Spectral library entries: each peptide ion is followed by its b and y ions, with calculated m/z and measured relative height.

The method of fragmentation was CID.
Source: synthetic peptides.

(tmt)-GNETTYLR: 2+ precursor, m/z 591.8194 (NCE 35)
895.436|999 "b6"
653.362|639 "y5"
732.373|639 "b5"
1008.520|639 "b7"
530.277|539 "b3"
631.325|190 "b4"
896.447|170 "y7"
175.119|140 "y1"
401.235|130 "b2"
552.314|120 "y4"
782.404|100 "y6"
288.203|80 "y2"
287.192|60 "b1"
451.266|60 "y3"
276.661|10 "y4²⁺"

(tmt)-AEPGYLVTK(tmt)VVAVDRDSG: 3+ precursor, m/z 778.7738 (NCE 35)
953.036|999 "y16²⁺"
951.061|740 "b14²⁺"
709.426|376 "b9²⁺"
808.495|376 "b11²⁺"
430.250|329 "b2"
747.387|306 "b5"
844.013|306 "b12²⁺"
719.332|282 "y7"
434.199|259 "y4"
688.391|212 "y11²⁺"
758.961|212 "b10²⁺"
818.400|188 "y8"
959.540|176 "b7"
917.469|165 "y9"
737.925|153 "y12²⁺"
860.472|141 "b6"
301.207|129 "b1"
648.295|129 "y6"
893.548|129 "b13²⁺"
1017.557|129 "y17²⁺"
794.467|117 "y13²⁺"
584.324|82 "b4"
549.226|71 "y5"
904.509|59 "y15²⁺"
1375.774|59 "y11"
637.867|47 "y10²⁺"
875.999|35 "y14²⁺"
1060.588|35 "b8"
459.238|24 "y9²⁺"
527.303|24 "b3"
1029.112|24 "b15²⁺"
1274.727|24 "y10"
1474.843|24 "y12"
1750.990|12 "y14"

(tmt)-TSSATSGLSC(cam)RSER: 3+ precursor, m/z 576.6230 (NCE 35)
777.375|999 "b13²⁺"
821.420|190 "b7"
699.326|150 "y13²⁺"
505.282|80 "b3"
764.399|80 "b6"
547.295|70 "y4"
175.119|60 "y1"
655.810|60 "y12²⁺"
669.338|60 "b11²⁺"
677.367|60 "b5"
391.194|40 "y3"
482.735|40 "y8²⁺"
526.251|40 "y9²⁺"
331.218|30 "b1"
397.682|30 "y6²⁺"
612.294|30 "y11²⁺"
712.854|30 "b12²⁺"
934.504|30 "b8"
418.250|20 "b2"
454.224|20 "y7²⁺"
304.162|10 "y2"
794.357|10 "y6"
1021.536|10 "b9"

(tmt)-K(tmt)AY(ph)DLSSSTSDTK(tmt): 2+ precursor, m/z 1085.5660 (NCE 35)
1016.522|999 "b4"
477.323|969 "y2"
1154.610|939 "y9"
1693.809|779 "b11"
587.428|290 "b1"
1041.526|290 "y8"
1583.704|170 "y12"
954.494|160 "y7"
867.462|140 "y6"
1129.606|120 "b5"
376.276|100 "y1"
679.382|100 "y4"
780.430|90 "y5"
658.465|80 "b2"
592.350|70 "y3"
847.408|60 "b11²⁺"
901.495|60 "b3"
1269.637|60 "y10"
1216.638|50 "b6"
1512.667|50 "y11"
1578.782|40 "b10"
1794.856|20 "b12"
789.894|10 "b10²⁺"
1303.670|10 "b7"
1491.750|10 "b9"

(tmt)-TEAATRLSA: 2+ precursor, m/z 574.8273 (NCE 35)
430.245|999 "b6²⁺"
530.303|649 "b8²⁺"
689.394|609 "y7"
460.260|490 "b2"
602.335|490 "b4"
818.437|340 "y8"
531.298|310 "b3"
703.382|230 "b5"
486.787|220 "b7²⁺"
618.357|150 "y6"
331.218|140 "b1"
547.320|110 "y5"
177.087|50 "y2"
446.272|50 "y4"
290.171|20 "y3"
972.568|20 "b7"
859.484|10 "b6"

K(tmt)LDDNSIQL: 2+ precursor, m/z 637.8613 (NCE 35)
572.314|999 "b8²⁺"
1015.562|769 "b7"
260.160|190 "y2"
508.285|180 "b7²⁺"
902.478|80 "b6"
451.743|40 "b6²⁺"
471.349|40 "b2"
574.320|40 "y5"
586.376|40 "b3"
815.446|40 "b5"
373.245|20 "y3"
701.403|20 "b4"
460.277|10 "y4"
804.373|10 "y7"

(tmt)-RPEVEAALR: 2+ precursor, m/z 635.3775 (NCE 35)
884.484|999 "y8"
430.277|470 "y4"
840.478|370 "b5"
386.271|360 "b1"
548.322|280 "b8²⁺"
1095.636|270 "b8"
491.780|240 "b7²⁺"
658.388|230 "y6"
612.367|200 "b3"
982.552|130 "b7"
456.261|80 "b6²⁺"
420.742|50 "b5²⁺"
711.435|50 "b4"
483.324|40 "b2"
911.515|40 "b6"
559.320|30 "y5"
359.240|20 "y3"
288.203|10 "y2"
442.745|10 "y8²⁺"
787.431|10 "y7"

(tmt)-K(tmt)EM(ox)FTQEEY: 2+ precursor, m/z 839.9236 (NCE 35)
749.387|999 "b8²⁺"
684.865|457 "b7²⁺"
620.344|159 "b6²⁺"
716.471|138 "b2"
587.428|74 "b1"
556.315|53 "b5²⁺"
1010.575|42 "b4"
1111.622|42 "b5"
505.791|32 "b4²⁺"
816.341|21 "y6"
863.506|21 "b3"
1239.681|21 "b6"
1368.723|21 "b7"
669.273|11 "y5"
963.376|11 "y7"

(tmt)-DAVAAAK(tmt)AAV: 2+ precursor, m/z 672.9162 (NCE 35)
614.377|999 "b9²⁺"
578.858|959 "b8²⁺"
543.340|480 "b7²⁺"
830.530|370 "y7"
515.303|300 "b3"
586.340|290 "b4"
759.493|200 "y6"
416.234|180 "b2"
657.377|170 "b5"
345.197|160 "b1"
688.456|160 "y5"
500.821|150 "y9²⁺"
617.418|140 "y4"
1000.635|140 "y9"
728.414|120 "b6"
929.598|120 "y8"
415.768|20 "y7²⁺"

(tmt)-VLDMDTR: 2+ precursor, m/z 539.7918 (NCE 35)
803.417|999 "b5"
276.167|669 "y2"
557.350|190 "b3"
522.234|120 "y4"
637.261|30 "y5"
175.119|20 "y1"
329.239|20 "b1"
442.323|20 "b2"
750.345|20 "y6"
688.390|10 "b4"
904.465|10 "b6"

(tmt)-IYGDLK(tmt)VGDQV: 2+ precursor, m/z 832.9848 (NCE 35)
710.416|999 "b9²⁺"
678.366|370 "b4"
987.604|258 "y7"
774.445|247 "b10²⁺"
624.392|157 "b7²⁺"
1322.715|112 "y10"
343.254|90 "b1"
574.858|79 "b6²⁺"
506.318|56 "b2"
652.903|56 "b8²⁺"
1159.652|56 "y9"
661.861|45 "y10²⁺"
874.520|45 "y6"
791.450|34 "b5"
563.339|22 "b3"
1148.708|22 "b6"
1102.631|11 "y8"

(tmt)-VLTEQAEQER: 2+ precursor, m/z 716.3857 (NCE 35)
1103.533|999 "y9"
1000.551|619 "b7"
990.449|599 "y8"
329.239|529 "b1"
672.413|480 "b4"
760.358|380 "y6"
871.509|370 "b6"
432.220|360 "y3"
442.323|350 "b2"
800.472|350 "b5"
1257.652|340 "b9"
543.370|230 "b3"
889.401|210 "y7"
1128.610|160 "b8"
632.300|130 "y5"
561.263|90 "y4"
304.162|30 "y2"
380.683|20 "y6²⁺"